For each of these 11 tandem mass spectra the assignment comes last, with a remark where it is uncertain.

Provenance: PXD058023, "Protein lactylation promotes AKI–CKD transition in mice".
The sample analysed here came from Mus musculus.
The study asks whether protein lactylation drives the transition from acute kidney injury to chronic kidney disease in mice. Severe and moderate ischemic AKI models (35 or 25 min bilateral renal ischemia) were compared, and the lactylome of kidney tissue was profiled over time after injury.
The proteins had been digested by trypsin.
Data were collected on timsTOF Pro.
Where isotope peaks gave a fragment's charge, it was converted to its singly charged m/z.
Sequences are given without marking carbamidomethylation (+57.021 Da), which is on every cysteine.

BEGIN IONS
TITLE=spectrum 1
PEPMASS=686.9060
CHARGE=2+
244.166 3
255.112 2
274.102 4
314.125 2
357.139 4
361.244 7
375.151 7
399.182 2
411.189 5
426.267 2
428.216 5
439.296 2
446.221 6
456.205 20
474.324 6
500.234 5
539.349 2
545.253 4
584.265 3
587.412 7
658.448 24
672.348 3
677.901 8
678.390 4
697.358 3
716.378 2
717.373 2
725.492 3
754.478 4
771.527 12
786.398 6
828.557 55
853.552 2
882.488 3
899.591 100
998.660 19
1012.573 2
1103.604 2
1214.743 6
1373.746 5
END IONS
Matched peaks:
- y2 +K(hib)K, 361.244
- y3 +I, 474.324
- y4 +L, 587.412
- y5 +A, 658.448
- y6 +I, 771.527
- y7 +G, 828.557
- y8 +A, 899.591
- y9 +V, 998.660
- y11 +DT, 1214.743
- b3 +GTD, 274.102
- b4 +T, 375.151
- b6 +VA, 545.253
- b9 +GIA, 786.398
- b11 +LI, 1012.573
- b4-H2O, 357.139
- b5-H2O, 456.205
- b7-H2O, 584.265
- b8-H2O, 697.358
- precursor-H2O^2, 677.901
- precursor-NH3^2, 678.390
Candidate: GTDTVAGIALIK(hib)K, fairly confident, 90%
Intensity explained: 83%
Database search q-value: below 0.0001

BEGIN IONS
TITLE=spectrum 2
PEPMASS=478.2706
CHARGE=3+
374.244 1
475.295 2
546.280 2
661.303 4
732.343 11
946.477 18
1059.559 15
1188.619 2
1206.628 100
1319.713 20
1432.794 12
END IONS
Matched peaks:
- y4, 546.280
- y5 +D, 661.303
- y6 +A, 732.343
- y7 +K(hib), 946.477
- y8 +L, 1059.559
- y9 +F, 1206.628
- y10 +I, 1319.713
- b3 +LIF, 374.244
- y9-H2O, 1188.619
- precursor, 1432.794
- int(FLK(hib)), 475.295
Candidate: LIFLK(hib)ADSHFR, fairly confident, 90%
Intensity explained: 100%
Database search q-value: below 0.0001

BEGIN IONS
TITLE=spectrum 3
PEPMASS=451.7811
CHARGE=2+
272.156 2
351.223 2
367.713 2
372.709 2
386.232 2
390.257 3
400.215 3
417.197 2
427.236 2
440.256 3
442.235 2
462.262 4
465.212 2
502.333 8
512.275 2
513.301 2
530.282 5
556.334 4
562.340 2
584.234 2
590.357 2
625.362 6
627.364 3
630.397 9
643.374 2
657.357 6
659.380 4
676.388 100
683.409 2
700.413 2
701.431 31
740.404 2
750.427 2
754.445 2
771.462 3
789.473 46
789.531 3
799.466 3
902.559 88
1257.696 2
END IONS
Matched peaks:
- y4, 462.262
- y5 +K(hib), 676.388
- y6 +L, 789.473
- b4, 556.334
- b5 +S, 643.374
- y6-H2O, 771.462
- y6-H2O^2, 386.232
- b5-H2O, 625.362
- precursor, 902.559
- int(K(hib)DS), 417.197
- int(LK(hib)DS), 530.282
Candidate: ILK(hib)DSIK, leaning, 80%

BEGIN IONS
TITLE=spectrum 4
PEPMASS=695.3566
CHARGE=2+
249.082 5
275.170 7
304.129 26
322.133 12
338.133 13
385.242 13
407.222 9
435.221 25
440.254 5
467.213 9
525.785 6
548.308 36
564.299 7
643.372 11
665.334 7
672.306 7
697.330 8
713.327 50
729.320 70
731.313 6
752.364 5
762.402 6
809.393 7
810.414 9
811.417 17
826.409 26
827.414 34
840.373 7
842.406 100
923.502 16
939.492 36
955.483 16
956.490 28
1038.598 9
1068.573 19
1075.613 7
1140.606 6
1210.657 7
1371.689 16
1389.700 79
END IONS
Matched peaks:
- y3 +GAK, 275.170
- y6 +M(diox)AY, 672.306
- y7 +G, 729.320
- y8 +I, 842.406
- y9 +I, 955.483
- y10 +L, 1068.573
- b4, 435.221
- b5 +I, 548.308
- b3-H2O, 304.129
- b6-H2O, 643.372
- precursor, 1389.700
- int(SALI), 385.242
Candidate: YSALIIGM(diox)AYGAK, fairly confident, 85%
Intensity explained: 52%
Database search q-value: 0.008

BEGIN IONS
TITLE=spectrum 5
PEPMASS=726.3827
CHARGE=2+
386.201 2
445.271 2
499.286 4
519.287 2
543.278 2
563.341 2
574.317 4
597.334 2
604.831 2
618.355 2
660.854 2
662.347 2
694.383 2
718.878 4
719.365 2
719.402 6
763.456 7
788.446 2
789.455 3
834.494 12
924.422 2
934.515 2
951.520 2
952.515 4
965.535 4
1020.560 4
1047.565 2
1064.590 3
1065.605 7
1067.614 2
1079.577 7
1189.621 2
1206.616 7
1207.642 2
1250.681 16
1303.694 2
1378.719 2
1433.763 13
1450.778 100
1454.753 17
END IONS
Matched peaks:
- y4, 563.341
- y6 +SI, 763.456
- y7 +A, 834.494
- y8 +M, 965.535
- y9 +N, 1079.577
- y10 +Q, 1207.642
- y10-H2O, 1189.621
- y11-NH3, 1303.694
- b9-H2O^2, 543.278
Candidate: MLQNMASIK(hib)TTK, tentative, 55%; else MLQNMASIKTTK(hib), doubtful, 35%

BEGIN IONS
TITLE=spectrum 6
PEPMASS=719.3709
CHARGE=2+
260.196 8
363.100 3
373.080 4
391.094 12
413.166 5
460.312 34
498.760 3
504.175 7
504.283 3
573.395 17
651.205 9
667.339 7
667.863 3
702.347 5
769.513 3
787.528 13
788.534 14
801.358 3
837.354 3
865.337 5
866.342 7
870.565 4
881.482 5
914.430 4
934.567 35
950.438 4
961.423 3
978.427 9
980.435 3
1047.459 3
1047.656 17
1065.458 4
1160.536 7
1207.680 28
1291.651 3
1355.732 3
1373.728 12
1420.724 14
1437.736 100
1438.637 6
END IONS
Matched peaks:
- y2 +LK, 260.196
- y4 +SI, 460.312
- y5 +L, 573.395
- y6 +K(hib), 787.528
- y7 +M(ox), 934.567
- y8 +L, 1047.656
- y9 +C, 1207.680
- b3 +DDC, 391.094
- b4 +L, 504.175
- b5 +M(ox), 651.205
- b6 +K(hib), 865.337
- b7 +L, 978.427
- b8 +S, 1065.458
- y6-H2O, 769.513
- y7-CH4SO, 870.565
- b3-H2O, 373.080
- b7-CH4SO, 914.430
- b8-H2O, 1047.459
- b9-H2O, 1160.536
- a3, 363.100
- precursor, 1437.736
Candidate: DDCLM(ox)K(hib)LSILK, fairly confident, 90%
Intensity explained: 75%
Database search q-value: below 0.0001

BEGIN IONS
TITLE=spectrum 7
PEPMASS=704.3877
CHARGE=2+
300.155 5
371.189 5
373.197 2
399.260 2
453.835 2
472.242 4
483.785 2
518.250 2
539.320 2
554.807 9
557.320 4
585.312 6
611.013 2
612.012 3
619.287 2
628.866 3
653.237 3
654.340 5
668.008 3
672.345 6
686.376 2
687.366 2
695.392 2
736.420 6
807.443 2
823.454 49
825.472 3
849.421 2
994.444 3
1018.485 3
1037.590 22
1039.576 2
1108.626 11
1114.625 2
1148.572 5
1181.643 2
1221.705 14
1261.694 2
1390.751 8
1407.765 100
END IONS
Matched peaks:
- y6, 736.420
- y7 +S, 823.454
- y8 +K(hib), 1037.590
- y9 +A, 1108.626
- y9^2, 554.807
- y10 +I, 1221.705
- b3 +GEI, 300.155
- b4 +A, 371.189
- b6 +K(hib)S, 672.345
- b9^2 +YAE, 518.250
- b10 +L, 1148.572
- b6-H2O, 654.340
- b9-NH3, 1018.485
- precursor-H2O^2, 695.392
- precursor, 1407.765
- int(IAK(hib)), 399.260
Candidate: GEIAK(hib)SYAELIK, fairly confident, 90%
Intensity explained: 79%
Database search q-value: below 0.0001

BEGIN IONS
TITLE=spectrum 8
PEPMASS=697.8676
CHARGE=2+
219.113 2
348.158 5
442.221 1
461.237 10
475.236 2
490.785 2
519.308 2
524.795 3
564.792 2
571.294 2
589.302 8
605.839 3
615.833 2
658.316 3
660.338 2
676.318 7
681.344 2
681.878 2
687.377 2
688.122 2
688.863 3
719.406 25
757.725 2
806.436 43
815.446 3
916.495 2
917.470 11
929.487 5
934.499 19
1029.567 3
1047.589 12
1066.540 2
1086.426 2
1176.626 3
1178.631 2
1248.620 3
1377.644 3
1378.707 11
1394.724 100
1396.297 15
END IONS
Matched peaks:
- y5, 719.406
- y6 +S, 806.436
- y7 +Q, 934.499
- y8 +L, 1047.589
- y9 +E, 1176.626
- b2 +FA, 219.113
- b3 +E, 348.158
- b4 +L, 461.237
- b5 +Q, 589.302
- b6 +S, 676.318
- b10, 1248.620
- y7-H2O, 916.495
- y7-NH3, 917.470
- y8-H2O, 1029.567
- y10-NH3^2, 615.833
- b5-H2O, 571.294
- b6-H2O, 658.316
- precursor-H2O^2, 688.863
- precursor, 1394.724
Candidate: FAELQSPNK(hib)FK, fairly confident, 85%
Intensity explained: 79%
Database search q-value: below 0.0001

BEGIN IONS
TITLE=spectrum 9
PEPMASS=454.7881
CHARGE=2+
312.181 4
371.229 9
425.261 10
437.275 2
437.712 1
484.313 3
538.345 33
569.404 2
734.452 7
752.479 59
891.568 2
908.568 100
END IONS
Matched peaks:
- y2 +HR, 312.181
- y3 +I, 425.261
- y4 +L, 538.345
- y5 +K(hib), 752.479
- b3 +GVK(hib), 371.229
- b4 +L, 484.313
- b6 +IH, 734.452
- precursor, 908.568
Candidate: GVK(hib)LIHR, fairly confident, 90%
Intensity explained: 97%
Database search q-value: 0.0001

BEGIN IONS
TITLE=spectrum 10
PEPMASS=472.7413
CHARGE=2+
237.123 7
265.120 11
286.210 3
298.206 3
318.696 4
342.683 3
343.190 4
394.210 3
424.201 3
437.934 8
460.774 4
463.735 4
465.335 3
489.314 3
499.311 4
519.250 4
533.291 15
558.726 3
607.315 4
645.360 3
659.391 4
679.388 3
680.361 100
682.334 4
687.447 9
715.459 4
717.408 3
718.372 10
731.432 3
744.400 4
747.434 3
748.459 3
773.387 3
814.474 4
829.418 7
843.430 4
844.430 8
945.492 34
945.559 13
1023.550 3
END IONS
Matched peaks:
- y4, 533.291
- y5 +F, 680.361
- y6 +Y, 843.430
- b2 +TY, 265.120
- a2, 237.123
- precursor-H2O^2, 463.735
Candidate: TYFK(hib)DGK, tentative, 50%; else TYFKDGK(hib), doubtful, 35%

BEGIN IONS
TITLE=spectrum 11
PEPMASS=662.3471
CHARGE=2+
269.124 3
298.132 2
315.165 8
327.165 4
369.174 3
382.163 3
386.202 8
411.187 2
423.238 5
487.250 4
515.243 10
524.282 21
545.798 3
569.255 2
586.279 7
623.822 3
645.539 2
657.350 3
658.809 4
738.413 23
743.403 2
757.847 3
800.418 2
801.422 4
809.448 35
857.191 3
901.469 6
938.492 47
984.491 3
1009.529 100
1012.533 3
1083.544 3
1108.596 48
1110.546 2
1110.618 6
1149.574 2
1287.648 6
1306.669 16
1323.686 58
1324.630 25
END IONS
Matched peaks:
- y3 +TFR, 423.238
- y4 +T, 524.282
- y5 +K(hib), 738.413
- y6 +A, 809.448
- y7 +E, 938.492
- y8 +A, 1009.529
- y9 +V, 1108.596
- b3 +SQV, 315.165
- b4 +A, 386.202
- b5 +E, 515.243
- b6 +A, 586.279
- b7 +K(hib), 800.418
- b8 +T, 901.469
- b10 +TF, 1149.574
- y9-H2O^2, 545.798
- b4-NH3, 369.174
- b6-NH3, 569.255
- b9-H2O, 984.491
- a5, 487.250
- precursor, 1323.686
Candidate: SQVAEAK(hib)TTFR, fairly confident, 90%
Intensity explained: 80%
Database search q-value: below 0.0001